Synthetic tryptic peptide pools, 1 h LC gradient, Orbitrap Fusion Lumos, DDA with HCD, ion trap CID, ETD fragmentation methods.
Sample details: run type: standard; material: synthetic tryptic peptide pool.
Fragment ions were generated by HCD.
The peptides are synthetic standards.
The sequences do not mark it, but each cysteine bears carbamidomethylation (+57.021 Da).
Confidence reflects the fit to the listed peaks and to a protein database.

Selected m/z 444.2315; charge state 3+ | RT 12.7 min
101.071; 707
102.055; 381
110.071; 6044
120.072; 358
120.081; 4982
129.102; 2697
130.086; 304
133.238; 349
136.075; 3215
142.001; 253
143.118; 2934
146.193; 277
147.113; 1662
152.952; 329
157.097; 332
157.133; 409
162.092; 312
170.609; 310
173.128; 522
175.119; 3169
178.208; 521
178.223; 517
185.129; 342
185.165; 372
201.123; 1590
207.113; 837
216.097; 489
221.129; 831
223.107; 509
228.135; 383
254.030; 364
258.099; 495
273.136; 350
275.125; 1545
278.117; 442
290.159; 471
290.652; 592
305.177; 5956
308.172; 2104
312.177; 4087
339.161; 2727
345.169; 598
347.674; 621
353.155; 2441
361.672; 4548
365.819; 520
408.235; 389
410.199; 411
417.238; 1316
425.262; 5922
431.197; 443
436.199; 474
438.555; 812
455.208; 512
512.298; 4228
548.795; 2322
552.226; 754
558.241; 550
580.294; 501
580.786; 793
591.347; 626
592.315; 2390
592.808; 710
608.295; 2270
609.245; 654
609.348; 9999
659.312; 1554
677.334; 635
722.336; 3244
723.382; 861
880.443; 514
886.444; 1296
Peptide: GLHHYNPSIHR - 99%
Modifications: none; Theoretical neutral mass: 1329.6691 Da; Error: +2.7 ppm; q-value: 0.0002; Cleavage: one end was not made by the enzyme
Explained peaks:
m/z 175.119: y1
m/z 312.177: y2
m/z 425.262: y3
m/z 512.298: y4
m/z 609.348: y5
m/z 305.177: y5(2+)
m/z 723.382: y6
m/z 886.444: y7
m/z 580.786: y9(2+)
m/z 308.172: b3
m/z 608.295: b5
m/z 722.336: b6
m/z 361.672: b6(2+)
m/z 410.199: b7(2+)
m/z 408.235: y3-NH3
m/z 592.315: y5-NH3
m/z 290.159: b3-H2O
m/z 353.155: b6-NH3(2+)
m/z 143.118: a2
m/z 580.294: a5
m/z 438.555: p-NH3(3+)
m/z 173.128: internal SI-CO
m/z 201.123: internal SI
m/z 275.125: internal HH
m/z 278.117: internal YN
m/z 552.226: internal HHYN
m/z 110.071: imm H
m/z 136.075: imm Y